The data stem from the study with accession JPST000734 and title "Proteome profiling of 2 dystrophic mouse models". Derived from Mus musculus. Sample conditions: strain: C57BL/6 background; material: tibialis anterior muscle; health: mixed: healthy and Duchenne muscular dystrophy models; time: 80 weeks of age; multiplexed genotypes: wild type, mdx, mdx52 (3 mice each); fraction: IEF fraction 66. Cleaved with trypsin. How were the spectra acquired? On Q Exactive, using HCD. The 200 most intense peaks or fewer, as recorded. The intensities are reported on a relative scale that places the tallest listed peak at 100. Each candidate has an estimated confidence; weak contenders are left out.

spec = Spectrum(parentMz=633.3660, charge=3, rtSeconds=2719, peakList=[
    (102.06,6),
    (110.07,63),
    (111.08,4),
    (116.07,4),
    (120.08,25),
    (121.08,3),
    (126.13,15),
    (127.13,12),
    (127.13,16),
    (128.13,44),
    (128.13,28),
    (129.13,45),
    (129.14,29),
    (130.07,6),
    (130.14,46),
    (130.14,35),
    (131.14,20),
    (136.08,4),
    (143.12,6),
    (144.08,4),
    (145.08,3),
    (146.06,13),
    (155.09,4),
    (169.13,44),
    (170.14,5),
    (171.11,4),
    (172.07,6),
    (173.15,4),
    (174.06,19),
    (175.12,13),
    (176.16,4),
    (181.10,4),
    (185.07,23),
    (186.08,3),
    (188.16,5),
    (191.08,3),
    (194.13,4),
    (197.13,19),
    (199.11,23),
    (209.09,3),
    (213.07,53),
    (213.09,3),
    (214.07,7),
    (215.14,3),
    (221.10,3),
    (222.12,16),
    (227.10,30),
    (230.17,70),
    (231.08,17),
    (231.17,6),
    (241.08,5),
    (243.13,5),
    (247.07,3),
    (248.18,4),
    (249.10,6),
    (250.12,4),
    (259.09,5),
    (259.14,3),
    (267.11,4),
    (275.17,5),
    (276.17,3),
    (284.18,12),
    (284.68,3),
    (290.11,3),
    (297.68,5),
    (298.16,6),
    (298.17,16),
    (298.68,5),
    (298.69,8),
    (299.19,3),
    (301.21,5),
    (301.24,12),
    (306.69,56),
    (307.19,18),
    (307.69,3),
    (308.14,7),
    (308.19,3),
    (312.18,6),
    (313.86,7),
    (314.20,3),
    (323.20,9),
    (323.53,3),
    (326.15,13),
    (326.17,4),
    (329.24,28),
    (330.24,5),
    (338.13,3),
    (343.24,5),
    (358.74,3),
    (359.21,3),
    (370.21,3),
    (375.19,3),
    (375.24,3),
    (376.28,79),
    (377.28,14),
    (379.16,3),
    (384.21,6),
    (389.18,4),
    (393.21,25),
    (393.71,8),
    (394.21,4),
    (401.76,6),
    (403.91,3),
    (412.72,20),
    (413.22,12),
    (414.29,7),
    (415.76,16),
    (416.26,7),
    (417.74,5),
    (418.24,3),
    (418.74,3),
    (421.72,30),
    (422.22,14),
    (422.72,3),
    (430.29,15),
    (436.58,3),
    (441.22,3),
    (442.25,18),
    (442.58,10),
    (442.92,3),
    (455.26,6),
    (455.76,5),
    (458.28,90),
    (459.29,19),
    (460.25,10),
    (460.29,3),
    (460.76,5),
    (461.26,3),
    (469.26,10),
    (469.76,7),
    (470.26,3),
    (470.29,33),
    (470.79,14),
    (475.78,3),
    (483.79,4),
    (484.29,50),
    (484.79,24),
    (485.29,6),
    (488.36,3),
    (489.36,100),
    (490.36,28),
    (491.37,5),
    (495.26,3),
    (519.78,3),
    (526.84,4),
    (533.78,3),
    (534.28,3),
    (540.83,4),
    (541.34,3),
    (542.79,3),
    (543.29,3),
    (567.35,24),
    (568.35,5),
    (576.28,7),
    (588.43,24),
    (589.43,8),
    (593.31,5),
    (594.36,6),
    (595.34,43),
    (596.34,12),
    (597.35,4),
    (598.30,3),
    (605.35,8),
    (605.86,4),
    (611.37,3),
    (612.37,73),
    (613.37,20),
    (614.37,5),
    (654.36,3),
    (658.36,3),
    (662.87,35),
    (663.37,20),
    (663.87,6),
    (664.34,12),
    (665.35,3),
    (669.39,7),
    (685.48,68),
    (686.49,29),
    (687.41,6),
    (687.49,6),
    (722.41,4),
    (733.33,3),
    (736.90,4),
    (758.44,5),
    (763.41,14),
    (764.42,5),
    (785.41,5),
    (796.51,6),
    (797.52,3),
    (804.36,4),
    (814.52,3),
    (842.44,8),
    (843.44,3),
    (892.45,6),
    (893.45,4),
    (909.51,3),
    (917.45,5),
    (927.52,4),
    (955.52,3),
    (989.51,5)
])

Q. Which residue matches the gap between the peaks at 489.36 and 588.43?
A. The gap amounts to 99.07; the matching residue is valine (V) at residue mass 99.07.

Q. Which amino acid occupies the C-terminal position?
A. K (lysine).

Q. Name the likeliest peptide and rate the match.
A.
#1 (+229.16)-VEHW(+3.99)GLEEPVLK(+229.16): highly likely

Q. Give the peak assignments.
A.
- 489.36: y2+
- 458.28: b2+
- 376.28: y1+
- 230.17: whole tag
- 685.48: y4+
- 110.07: imm H
- 130.14: tag reporter
- 129.13: tag reporter
- 169.13: internal PV-CO
- 128.13: tag reporter
- 595.34: b3+
- 130.14: tag reporter
- 421.72: b5++
- 227.10: internal EP
- 129.14: tag reporter
- 686.49: y4+ isotope
- 490.36: y2+ isotope
- 128.13: tag reporter
- 329.24: b1+
- 393.21: b4++
- 588.43: y3+
- 567.35: a3+
- 199.11: internal EP-CO
- 131.14: tag reporter
- 412.72: b5-H2O++
- 459.29: b2+ isotope
- 197.13: internal PV
- 298.17: b3++
- 127.13: tag reporter
- 430.29: a2+
- 126.13: tag reporter
- 377.28: y1+ isotope
- 422.22: b5++ isotope
- 301.24: a1+
- 127.13: tag reporter
- 413.22: b5-H2O++ isotope
- 596.34: b3+ isotope
- 469.26: b6-H2O++
- 589.43: y3+ isotope
- 393.71: b4++ isotope
- 842.44: b5+
- 469.76: b6-H2O++ isotope
- 143.12: internal GL-CO
- 231.17: whole tag isotope
- 796.51: y5-H2O+
- 249.10: internal EH-H2O
- 102.06: imm E
- 384.21: b4-H2O++
- 687.49: y4+ 2nd isotope
- 259.09: internal EE
- 343.24: y4++
- 241.08: internal EE-H2O
- 568.35: a3+ isotope
- 785.41: b4+
- 298.68: b3++ isotope
- 243.13: internal LE
- 170.14: internal PV-CO isotope
- 330.24: b1+ isotope
- 491.37: y2+ 2nd isotope
- 267.11: internal EH
- 326.17: internal EPV
- 171.11: internal GL
- 394.21: b4++ 2nd isotope
- 111.08: imm H isotope
- 597.35: b3+ 2nd isotope
- 927.52: a6+
- 843.44: b5+ isotope
- 542.79: b7++
- 209.09: internal EP-H2O
- 470.26: b6-H2O++ 2nd isotope
- 534.28: b7-H2O++ isotope
- 533.78: b7-H2O++
- 814.52: y5+
- 215.14: internal LE-CO
- 797.52: y5-H2O+ isotope
- 422.72: b5++ 2nd isotope
- 598.30: b8-H2O++
- 460.29: b2+ 2nd isotope
- 955.52: b6+
- 543.29: b7++ isotope

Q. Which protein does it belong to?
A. H-2 class II histocompatibility antigen, A-B alpha chain (H2-Aa, P14434), residues 192 to 203 (other genes whose proteins hold it: 1).

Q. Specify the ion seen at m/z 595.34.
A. m/z 595.34: b3+, the first 3 residues (VEH), charge 1+.

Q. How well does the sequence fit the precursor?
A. The m/z should be 633.3644 in theory, so the error is +2.5 ppm.